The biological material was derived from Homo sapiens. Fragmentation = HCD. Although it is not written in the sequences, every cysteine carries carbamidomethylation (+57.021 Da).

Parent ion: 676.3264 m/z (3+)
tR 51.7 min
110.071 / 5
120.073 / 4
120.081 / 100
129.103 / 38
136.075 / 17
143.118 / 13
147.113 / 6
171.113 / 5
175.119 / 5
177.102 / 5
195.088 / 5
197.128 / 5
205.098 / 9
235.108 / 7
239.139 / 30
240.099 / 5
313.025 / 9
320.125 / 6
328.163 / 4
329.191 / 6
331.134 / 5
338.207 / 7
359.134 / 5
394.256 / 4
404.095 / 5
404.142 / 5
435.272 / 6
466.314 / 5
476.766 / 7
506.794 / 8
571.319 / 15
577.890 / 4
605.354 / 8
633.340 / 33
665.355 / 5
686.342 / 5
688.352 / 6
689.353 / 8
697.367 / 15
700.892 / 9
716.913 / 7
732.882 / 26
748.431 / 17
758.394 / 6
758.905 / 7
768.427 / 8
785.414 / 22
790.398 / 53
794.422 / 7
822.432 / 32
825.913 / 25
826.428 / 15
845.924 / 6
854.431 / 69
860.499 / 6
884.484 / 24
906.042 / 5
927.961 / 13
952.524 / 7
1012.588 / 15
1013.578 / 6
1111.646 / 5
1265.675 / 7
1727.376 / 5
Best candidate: GDFGADAQGAM(ox)NKALELFR
Confidence in the match: high
Formula: C87H135N25O29S
Calculated mass: 2025.9578 Da
Precursor error: -0.2 ppm
Explained intensity: 53%
Bond coverage: 10 of 18
Protein match: Myoglobin (MB, P02144)
Position in protein: 122-140
Species: Homo sapiens
Peak annotations: 120.081 is imm. F | 175.119 is y1 | 177.102 is internal FG-CO | 205.098 is internal FG | 320.125 is b3 | 328.163 is internal AQGA | 359.134 is b4-H2O | 435.272 is y3 | 633.340 is y11 2+ | 688.352 is y12-H2O 2+ | 697.367 is y12 2+ | 732.882 is y13 2+ | 748.431 is y6 | 758.394 is y14-CH4SO 2+ | 790.398 is y14 2+ | 822.432 is y16-CH4SO 2+ | 825.913 is y15 2+ | 845.924 is y16-NH3 2+ | 854.431 is y16 2+ | 927.961 is y17 2+ | 1265.675 is y11